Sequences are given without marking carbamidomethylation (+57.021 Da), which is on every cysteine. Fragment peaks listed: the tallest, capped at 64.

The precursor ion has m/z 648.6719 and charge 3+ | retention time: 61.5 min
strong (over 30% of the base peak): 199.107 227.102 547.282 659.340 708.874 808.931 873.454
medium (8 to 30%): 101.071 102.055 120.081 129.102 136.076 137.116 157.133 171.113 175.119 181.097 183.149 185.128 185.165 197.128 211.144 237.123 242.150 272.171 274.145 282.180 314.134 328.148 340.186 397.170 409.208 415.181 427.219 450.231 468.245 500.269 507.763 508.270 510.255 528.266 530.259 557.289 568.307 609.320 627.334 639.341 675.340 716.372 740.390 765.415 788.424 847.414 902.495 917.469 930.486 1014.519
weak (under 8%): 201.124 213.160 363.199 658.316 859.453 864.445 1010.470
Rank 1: not identified

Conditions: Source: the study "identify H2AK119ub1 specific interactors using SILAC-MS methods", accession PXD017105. Taxonomy: Homo sapiens. The sample: strain: HEK293T; material: nuclear extract pull-down; extract: mononucleosome pull-down, in-gel digest; bait: H2AK119ub1 mononucleosome and unmodified H2A mononucleosome mixed. Digest: trypsin. The peptide ions were fragmented by HCD; the mass spectrometer was Q Exactive.